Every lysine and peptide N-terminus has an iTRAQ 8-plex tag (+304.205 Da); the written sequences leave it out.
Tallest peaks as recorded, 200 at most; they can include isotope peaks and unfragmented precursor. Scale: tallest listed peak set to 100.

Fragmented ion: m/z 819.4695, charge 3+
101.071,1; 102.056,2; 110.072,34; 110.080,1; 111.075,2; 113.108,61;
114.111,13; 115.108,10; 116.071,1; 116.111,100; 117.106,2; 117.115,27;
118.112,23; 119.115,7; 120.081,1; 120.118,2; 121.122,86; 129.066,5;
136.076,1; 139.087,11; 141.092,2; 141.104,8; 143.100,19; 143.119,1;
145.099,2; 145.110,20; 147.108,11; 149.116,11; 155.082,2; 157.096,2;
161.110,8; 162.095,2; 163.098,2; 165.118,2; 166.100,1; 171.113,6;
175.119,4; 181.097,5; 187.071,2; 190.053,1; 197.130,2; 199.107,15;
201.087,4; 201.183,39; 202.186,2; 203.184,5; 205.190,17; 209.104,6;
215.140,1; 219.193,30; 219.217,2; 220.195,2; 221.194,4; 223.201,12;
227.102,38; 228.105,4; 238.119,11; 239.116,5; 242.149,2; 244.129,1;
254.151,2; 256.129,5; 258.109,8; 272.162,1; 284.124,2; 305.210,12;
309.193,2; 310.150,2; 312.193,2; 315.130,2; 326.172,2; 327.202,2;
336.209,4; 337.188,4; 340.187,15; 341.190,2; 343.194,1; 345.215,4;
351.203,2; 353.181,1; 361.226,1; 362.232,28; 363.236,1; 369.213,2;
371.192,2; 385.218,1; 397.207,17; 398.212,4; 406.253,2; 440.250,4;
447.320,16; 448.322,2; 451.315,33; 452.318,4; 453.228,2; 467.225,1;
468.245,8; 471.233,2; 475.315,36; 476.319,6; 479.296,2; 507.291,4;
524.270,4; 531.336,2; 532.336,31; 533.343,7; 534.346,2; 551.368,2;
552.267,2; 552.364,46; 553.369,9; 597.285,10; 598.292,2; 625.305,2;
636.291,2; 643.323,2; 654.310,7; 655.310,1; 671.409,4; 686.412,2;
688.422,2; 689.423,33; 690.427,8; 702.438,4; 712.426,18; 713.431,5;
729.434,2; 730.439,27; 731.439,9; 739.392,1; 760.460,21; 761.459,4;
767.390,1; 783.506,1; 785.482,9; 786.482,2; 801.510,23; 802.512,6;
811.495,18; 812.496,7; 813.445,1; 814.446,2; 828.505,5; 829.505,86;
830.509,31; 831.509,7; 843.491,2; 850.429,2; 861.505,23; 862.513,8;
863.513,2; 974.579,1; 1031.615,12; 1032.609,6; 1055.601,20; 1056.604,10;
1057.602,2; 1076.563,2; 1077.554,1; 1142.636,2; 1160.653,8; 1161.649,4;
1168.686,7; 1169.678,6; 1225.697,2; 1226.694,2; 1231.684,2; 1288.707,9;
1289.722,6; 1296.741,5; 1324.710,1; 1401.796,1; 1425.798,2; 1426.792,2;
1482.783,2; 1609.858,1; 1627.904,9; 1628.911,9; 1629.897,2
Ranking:
1. GLGPTVPELGAEGLTAHTK - 99%
Modifications: only the fixed ones
Chemical formula: C95[13C]14H182N28[15N]2O33
Bonds covered: 16 of 18
Measured neutral mass: 2455.387 Da
Stretches of unproven order: P4-T5, P7-E8
Fragment annotation: 101.071 GA-CO internal, 102.056 E immonium, 110.072 H immonium, 111.075 H immonium isotope, 113.108 reporter ion, 114.111 reporter ion, 115.108 reporter ion, 116.111 reporter ion, 117.106 reporter ion, 117.115 reporter ion, 118.112 reporter ion, 119.115 reporter ion, 120.118 reporter ion, 121.122 reporter ion, 129.066 GA internal, 143.119 LG-CO internal, 155.082 GP internal, 171.113 LG internal, 181.097 PT-H2O internal, 187.071 EG internal, 197.130 VP internal, 199.107 PT internal, 201.087 AE internal, 209.104 AH internal, 215.140 LT internal, 227.102 PE internal, 228.105 PE internal isotope, 238.119 GPT-H2O internal, 242.149 LGA internal, 256.129 GPT internal, 258.109 GAE internal, 305.210 cleaved tag, 310.150 TAH internal, 315.130 GAEG internal, 326.172 VPE internal, 336.209 y3-H2O++, 340.187 PEL internal, 341.190 PEL internal isotope, 343.194 GLTA internal, 345.215 y3++, 362.232 b1, 363.236 b1 isotope, 369.213 LGPT internal, 371.192 ELGA internal, 397.207 PELG internal, 398.212 PELG internal isotope, 447.320 a2, 448.322 a2 isotope, 451.315 y1, 452.318 y1 isotope, 468.245 PELGA internal, 475.315 b2, 476.319 b2 isotope, 524.270 PTVPE internal, 532.336 b3, 533.343 b3 isotope, 534.346 b3 2nd isotope, 552.364 y2, 553.369 y2 isotope, 597.285 PELGAE internal, 598.292 PELGAE internal isotope, 671.409 y3-H2O, 689.423 y3, 690.427 y3 isotope, 702.438 a5, 712.426 b5-H2O, 713.431 b5-H2O isotope, 730.439 b5, 731.439 b5 isotope, 760.460 y4, 761.459 y4 isotope, 801.510 a6, 802.512 a6 isotope, 811.495 b6-H2O, 812.496 b6-H2O isotope, 814.446 y13++, 829.505 b6, 830.509 b6 isotope, 831.509 b6 2nd isotope, 843.491 y5-H2O, 861.505 y5, 862.513 y5 isotope, 863.513 y5 2nd isotope, 974.579 y6, 1031.615 y7, 1032.609 y7 isotope, 1055.601 b8, 1056.604 b8 isotope, 1057.602 b8 2nd isotope, 1142.636 y8-H2O, 1160.653 y8, 1161.649 y8 isotope, 1168.686 b9, 1225.697 b10, 1226.694 b10 isotope, 1231.684 y9, 1288.707 y10, 1296.741 b11, 1401.796 y11, 1425.798 b12, 1426.792 b12 isotope, 1482.783 b13, 1609.858 y13-H2O, 1627.904 y13, 1628.911 y13 isotope

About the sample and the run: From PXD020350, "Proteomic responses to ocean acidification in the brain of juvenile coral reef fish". The specimen is from Acanthochromis polyacanthus. Whole brain proteins from AllPrep flow-through, acetone precipitated, urea lysis, trypsin digestion, Sep-Pak desalting, iTRAQ 8-plex labelling of pooled samples, SCX fractionation into 15 fractions, nanoLC-MS/MS on Q Exactive HF, positive mode, top-10 HCD, three technical replicates. Sample conditions: material: whole brain; time: juvenile, 5 weeks old; extract: protein, tryptic peptides, SCX fractionated; mixed channels: control and elevated CO2 (short-term, long-term, inter-generational) for sensitive and tolerant parental phenotypes. For digestion, trypsin was used. Acquisition was done on Q Exactive HF.